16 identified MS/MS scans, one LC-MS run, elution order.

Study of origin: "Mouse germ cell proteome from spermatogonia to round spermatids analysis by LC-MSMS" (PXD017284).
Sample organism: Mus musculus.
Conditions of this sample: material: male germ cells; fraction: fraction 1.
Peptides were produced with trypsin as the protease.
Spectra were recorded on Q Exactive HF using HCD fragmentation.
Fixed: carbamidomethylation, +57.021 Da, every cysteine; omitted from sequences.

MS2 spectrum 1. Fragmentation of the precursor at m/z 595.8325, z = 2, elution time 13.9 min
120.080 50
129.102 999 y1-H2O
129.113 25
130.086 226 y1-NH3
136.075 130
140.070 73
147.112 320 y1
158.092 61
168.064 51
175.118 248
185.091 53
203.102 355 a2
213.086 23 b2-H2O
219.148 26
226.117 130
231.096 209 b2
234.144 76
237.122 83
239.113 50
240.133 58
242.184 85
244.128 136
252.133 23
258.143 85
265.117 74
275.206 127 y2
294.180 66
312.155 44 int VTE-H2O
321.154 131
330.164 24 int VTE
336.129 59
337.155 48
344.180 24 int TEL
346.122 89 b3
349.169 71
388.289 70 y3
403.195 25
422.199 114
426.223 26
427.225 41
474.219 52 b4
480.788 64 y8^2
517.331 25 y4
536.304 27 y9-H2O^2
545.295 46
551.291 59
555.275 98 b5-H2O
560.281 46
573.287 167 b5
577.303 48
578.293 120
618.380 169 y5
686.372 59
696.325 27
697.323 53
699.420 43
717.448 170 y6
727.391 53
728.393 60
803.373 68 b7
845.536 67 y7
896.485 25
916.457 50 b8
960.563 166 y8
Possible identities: {"TEDKVTELKK": 0.99}
Monoisotopic mass: 1189.6554 Da | Matched intensity: 57% | Order taken from the database: T1-E2

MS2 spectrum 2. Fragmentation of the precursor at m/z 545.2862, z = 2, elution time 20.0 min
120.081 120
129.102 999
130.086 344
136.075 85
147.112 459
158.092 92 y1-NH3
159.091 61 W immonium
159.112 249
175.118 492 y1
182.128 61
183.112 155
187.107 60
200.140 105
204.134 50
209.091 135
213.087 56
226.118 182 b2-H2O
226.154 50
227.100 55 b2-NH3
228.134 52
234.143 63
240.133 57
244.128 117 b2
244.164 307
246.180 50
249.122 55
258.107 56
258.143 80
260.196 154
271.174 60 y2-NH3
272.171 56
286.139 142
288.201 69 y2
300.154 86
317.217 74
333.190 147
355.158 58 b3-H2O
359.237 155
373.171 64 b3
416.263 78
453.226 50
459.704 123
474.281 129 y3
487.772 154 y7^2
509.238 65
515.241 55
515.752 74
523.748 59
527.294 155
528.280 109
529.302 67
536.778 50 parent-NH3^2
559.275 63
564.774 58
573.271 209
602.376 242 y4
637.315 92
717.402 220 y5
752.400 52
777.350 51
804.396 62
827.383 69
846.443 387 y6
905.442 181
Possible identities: {"DKEDKWIR": 0.99}
Monoisotopic mass: 1088.5615 Da | Matched intensity: 28% | Order taken from the database: none

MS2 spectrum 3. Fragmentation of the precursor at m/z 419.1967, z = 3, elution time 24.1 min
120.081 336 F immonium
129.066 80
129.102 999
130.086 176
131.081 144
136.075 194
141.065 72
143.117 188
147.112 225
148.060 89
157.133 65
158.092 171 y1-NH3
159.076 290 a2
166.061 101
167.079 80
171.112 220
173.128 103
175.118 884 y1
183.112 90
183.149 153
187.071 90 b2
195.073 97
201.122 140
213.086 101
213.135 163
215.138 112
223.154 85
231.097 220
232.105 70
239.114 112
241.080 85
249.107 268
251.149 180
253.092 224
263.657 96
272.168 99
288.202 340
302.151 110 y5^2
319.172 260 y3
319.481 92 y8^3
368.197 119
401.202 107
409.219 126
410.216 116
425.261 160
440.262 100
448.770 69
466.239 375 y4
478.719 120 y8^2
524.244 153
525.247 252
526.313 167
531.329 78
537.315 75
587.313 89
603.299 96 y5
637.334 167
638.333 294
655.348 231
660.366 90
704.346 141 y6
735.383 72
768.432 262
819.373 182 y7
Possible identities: {"DALHDTHFGSR": 0.99}
Monoisotopic mass: 1254.5741 Da | Matched intensity: 28% | Order taken from the database: D1-A2, G9-S10

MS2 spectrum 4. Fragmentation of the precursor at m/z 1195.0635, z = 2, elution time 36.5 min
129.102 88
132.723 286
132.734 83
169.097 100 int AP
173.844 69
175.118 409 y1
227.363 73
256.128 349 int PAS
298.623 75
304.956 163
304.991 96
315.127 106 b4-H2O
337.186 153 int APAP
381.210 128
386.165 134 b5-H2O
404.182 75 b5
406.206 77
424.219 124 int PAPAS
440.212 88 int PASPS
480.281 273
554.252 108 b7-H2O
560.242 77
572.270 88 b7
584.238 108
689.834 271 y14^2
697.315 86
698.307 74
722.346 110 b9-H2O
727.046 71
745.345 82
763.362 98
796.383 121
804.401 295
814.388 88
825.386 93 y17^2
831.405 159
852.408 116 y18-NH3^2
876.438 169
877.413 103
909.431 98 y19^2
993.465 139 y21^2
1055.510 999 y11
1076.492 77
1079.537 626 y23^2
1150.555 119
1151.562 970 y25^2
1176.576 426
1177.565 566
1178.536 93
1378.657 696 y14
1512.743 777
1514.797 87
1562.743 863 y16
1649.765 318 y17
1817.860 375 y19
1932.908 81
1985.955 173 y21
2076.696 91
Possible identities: {"SSGTAPAPASPSPPEPGPGGEAESVR": 0.90}
Monoisotopic mass: 2388.1193 Da | Matched intensity: 59% | Order taken from the database: S2-G3, T4-A5, P6-A7, P8-A9, P11-S12, P13-E15, P16-V25

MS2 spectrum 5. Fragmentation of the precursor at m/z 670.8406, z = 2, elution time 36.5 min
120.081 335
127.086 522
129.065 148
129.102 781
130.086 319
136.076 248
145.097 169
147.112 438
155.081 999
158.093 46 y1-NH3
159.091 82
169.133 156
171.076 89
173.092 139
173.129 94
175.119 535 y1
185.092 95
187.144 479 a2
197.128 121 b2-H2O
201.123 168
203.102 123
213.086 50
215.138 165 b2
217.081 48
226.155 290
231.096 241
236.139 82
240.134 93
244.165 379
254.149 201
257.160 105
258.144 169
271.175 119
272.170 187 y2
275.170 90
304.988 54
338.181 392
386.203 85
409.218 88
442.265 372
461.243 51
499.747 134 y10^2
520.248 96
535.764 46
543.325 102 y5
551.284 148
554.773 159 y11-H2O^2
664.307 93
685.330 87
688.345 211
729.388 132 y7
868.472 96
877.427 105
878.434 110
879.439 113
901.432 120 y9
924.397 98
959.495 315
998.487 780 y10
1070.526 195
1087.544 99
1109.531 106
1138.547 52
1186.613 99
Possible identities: {"TLQPGDGEASIPR": 0.99}
Monoisotopic mass: 1339.6732 Da | Matched intensity: 23% | Order taken from the database: T1-L2, G5-D6, G7-E8, A9-I11

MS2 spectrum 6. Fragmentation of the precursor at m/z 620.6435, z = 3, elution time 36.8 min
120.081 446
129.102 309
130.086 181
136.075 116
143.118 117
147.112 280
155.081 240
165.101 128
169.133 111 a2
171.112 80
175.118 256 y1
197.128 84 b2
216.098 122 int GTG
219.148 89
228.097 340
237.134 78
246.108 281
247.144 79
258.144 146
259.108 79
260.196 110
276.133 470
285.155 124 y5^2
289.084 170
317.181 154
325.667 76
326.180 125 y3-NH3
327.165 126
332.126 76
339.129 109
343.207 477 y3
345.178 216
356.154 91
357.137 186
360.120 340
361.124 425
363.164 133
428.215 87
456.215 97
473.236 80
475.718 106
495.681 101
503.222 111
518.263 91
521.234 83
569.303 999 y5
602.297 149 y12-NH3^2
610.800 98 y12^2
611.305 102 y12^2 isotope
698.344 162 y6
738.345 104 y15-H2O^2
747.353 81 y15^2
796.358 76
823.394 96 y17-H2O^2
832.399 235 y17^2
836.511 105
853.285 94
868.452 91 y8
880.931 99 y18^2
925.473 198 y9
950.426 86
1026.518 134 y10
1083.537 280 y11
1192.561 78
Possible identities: {"VPGIEGSHGTGGLEPEPAR": 0.99}
Monoisotopic mass: 1858.9173 Da | Matched intensity: 38% | Order taken from the database: G3-I4, E5-S7, G12-L13, P15-E16, P17-A18

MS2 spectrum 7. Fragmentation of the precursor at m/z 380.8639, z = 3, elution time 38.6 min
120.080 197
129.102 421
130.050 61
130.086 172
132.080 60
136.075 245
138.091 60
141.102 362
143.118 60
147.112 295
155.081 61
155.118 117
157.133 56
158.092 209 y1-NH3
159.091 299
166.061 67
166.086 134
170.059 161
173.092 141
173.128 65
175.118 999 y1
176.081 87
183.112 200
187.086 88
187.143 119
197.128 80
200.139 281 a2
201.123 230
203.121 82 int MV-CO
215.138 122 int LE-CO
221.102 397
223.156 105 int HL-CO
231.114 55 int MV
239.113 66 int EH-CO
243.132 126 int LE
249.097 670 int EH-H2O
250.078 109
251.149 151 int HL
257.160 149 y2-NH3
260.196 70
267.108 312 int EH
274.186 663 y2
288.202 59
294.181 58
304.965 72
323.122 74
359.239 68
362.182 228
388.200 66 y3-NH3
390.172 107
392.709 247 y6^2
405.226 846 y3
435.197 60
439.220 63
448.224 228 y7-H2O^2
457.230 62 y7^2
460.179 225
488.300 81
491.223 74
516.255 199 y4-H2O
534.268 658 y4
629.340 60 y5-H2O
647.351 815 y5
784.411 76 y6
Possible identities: {"NLEHLEMVR": 0.99}
Monoisotopic mass: 1139.5757 Da | Matched intensity: 56% | Order taken from the database: N1-L2

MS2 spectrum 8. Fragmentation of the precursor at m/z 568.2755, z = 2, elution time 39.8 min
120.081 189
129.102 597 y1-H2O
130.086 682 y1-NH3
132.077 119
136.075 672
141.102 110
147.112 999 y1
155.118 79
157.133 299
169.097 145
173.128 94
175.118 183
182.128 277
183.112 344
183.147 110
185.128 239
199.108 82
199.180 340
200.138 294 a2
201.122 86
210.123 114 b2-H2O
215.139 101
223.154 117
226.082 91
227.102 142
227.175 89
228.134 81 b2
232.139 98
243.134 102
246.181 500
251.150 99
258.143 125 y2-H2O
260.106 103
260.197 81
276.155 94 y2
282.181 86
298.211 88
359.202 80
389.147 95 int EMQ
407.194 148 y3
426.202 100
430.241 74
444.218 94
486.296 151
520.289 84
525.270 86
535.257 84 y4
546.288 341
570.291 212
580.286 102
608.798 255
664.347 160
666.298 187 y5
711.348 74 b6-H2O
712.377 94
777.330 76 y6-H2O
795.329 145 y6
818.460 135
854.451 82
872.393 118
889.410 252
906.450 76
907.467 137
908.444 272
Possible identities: {"QVLEMQMEK": 0.99}
Monoisotopic mass: 1134.5413 Da | Matched intensity: 32% | Order taken from the database: Q1-V2

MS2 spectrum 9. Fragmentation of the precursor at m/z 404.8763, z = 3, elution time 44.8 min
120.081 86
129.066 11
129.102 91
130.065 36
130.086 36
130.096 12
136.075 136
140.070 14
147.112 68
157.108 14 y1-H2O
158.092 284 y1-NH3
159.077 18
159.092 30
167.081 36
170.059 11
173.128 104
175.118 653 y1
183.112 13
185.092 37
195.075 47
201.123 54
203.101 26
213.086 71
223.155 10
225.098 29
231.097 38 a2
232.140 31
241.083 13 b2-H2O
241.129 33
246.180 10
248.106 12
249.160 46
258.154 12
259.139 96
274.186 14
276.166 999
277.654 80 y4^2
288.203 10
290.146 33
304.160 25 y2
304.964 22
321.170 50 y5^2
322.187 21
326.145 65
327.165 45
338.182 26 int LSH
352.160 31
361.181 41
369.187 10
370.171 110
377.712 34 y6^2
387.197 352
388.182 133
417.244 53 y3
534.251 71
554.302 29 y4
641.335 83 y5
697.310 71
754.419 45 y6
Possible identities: {"EESLLSHIER": 0.99}
Monoisotopic mass: 1211.6146 Da | Matched intensity: 31% | Order taken from the database: E1-L4

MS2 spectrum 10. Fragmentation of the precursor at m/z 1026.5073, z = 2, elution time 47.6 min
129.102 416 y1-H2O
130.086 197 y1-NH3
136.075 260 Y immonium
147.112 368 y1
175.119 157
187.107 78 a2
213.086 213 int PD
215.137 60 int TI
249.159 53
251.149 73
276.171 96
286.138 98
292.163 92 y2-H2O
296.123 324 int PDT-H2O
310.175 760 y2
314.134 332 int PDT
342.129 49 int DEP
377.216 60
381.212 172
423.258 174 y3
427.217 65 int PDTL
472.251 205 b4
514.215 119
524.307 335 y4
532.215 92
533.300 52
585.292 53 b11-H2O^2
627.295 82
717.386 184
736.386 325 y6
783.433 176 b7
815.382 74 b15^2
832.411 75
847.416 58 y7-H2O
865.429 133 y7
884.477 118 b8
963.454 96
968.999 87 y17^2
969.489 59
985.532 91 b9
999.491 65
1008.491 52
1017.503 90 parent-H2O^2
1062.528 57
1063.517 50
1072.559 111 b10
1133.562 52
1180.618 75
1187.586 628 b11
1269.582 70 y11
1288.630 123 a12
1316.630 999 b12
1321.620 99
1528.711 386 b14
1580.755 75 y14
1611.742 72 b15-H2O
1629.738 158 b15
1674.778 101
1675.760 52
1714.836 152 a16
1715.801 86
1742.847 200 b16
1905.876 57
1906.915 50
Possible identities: {"DVTRPTITTSDEPDTLYK": 0.99}
Monoisotopic mass: 2051.0059 Da | Matched intensity: 78% | Order taken from the database: V2-R4, P5-I7, P13-D14

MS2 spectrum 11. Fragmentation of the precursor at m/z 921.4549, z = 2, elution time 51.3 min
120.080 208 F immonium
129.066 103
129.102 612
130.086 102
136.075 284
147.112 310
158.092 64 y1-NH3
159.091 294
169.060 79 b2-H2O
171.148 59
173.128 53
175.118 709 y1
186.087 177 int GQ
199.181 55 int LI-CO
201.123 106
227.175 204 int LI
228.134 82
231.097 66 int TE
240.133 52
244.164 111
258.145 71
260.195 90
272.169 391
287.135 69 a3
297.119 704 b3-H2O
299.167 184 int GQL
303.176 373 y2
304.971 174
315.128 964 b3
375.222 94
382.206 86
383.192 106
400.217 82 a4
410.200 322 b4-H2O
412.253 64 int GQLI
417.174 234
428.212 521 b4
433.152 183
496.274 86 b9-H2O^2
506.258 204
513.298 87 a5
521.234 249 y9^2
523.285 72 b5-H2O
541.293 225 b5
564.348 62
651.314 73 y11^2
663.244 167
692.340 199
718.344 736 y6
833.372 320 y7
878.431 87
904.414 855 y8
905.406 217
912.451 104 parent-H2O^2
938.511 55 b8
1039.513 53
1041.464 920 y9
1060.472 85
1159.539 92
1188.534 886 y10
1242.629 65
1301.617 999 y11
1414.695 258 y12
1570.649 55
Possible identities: {"EGQLILFHADGQTEQR": 0.99}
Monoisotopic mass: 1840.9068 Da | Matched intensity: 69% | Order taken from the database: E1-Q3, G11-E14

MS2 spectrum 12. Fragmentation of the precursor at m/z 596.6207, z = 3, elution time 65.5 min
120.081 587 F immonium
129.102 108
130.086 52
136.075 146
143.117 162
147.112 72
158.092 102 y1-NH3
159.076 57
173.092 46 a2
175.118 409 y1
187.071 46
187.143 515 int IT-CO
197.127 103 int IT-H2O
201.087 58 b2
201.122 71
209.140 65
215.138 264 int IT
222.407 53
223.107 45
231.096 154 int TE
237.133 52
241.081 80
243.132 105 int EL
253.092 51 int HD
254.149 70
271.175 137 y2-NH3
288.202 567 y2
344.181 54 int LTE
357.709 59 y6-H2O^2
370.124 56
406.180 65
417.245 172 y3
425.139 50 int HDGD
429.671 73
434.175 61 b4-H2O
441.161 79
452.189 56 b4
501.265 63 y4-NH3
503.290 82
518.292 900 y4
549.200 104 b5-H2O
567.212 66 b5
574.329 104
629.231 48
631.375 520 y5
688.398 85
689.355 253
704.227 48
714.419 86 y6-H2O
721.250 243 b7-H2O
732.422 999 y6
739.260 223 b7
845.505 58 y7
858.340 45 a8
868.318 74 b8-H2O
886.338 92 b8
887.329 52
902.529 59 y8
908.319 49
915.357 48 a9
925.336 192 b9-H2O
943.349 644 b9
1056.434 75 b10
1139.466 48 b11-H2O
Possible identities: {"EANHDGDFGITLTELR": 0.99}
Monoisotopic mass: 1786.8486 Da | Matched intensity: 80% | Order taken from the database: E1-A2, N3-H4, G6-D7

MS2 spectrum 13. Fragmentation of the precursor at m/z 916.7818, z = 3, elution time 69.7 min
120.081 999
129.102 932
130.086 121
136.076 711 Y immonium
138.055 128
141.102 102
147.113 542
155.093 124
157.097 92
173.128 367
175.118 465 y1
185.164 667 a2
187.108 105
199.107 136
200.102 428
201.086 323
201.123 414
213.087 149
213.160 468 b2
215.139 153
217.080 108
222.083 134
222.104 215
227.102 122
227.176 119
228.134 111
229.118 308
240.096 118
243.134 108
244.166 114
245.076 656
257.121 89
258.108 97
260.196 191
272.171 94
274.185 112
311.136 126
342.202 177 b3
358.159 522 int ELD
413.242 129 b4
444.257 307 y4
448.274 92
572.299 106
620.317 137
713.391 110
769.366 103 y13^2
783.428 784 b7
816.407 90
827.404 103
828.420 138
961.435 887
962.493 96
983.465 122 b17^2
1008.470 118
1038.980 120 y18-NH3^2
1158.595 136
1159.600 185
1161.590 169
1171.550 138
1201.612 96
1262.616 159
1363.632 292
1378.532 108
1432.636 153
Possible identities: {"LVEAIEQAELDSECYSKPELPATR": 0.90}
Monoisotopic mass: 2747.3324 Da | Matched intensity: 29% | Order taken from the database: L1-V2, I5-Q7, A8-D11, S12-K17, P18-L20, P21-T23

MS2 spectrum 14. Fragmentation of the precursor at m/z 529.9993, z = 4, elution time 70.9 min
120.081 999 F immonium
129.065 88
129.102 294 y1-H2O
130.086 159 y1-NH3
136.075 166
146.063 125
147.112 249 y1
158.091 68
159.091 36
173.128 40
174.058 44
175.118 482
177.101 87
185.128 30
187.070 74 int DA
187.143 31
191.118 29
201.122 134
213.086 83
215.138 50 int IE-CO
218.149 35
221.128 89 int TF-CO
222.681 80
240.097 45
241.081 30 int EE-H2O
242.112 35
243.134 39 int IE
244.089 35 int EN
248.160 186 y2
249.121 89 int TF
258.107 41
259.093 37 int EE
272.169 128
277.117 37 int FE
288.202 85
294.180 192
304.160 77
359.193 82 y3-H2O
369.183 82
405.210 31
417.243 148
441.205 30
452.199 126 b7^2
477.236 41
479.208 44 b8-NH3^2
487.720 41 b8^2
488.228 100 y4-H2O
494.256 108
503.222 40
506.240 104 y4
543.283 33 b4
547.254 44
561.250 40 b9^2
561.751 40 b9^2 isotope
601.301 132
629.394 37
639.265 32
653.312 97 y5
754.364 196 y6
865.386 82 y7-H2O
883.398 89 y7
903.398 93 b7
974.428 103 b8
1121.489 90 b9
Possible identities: {"KREENMDAFIETFEETK": 0.99}
Monoisotopic mass: 2115.9783 Da | Matched intensity: 56% | Order taken from the database: K1-E4, N5-D7

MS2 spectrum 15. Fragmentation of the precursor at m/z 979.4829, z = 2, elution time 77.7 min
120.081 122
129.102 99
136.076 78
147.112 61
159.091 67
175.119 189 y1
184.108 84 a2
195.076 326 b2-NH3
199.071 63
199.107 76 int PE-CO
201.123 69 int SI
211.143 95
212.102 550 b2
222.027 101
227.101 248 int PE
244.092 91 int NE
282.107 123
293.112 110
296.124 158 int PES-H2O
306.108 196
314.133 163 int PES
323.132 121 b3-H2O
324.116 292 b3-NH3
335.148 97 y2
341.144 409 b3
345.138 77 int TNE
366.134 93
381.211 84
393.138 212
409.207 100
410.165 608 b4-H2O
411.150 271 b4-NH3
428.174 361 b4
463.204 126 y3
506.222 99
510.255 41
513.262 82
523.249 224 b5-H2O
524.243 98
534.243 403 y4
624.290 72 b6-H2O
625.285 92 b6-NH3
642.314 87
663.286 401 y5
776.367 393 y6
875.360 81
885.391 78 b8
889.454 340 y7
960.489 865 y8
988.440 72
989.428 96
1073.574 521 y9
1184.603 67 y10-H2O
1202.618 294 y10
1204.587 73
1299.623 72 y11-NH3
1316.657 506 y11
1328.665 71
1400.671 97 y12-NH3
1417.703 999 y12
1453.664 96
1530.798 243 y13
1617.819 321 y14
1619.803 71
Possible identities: {"NPESITNEIALLEAQCR": 0.99}
Monoisotopic mass: 1956.9575 Da | Matched intensity: 80% | Order taken from the database: N1-P2

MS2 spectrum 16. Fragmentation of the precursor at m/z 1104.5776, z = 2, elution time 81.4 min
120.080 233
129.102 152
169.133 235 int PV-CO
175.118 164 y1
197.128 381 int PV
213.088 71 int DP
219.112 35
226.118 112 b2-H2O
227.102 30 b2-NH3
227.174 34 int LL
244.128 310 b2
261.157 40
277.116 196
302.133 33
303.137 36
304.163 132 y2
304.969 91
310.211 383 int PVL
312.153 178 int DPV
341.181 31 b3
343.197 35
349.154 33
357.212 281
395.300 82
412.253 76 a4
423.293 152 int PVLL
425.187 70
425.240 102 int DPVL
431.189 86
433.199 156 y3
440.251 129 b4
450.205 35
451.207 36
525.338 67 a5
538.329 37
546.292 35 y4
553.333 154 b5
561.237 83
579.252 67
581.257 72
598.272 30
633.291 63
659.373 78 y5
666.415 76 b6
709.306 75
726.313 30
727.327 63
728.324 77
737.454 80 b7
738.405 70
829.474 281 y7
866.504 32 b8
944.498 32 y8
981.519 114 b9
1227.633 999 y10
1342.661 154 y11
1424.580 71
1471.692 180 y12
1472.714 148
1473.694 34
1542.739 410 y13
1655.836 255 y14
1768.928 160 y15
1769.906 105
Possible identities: {"KDPVLLAEDPWDAVLLEER": 0.99}
Monoisotopic mass: 2207.1474 Da | Matched intensity: 70% | Order taken from the database: K1-D2, P10-W11, A13-V14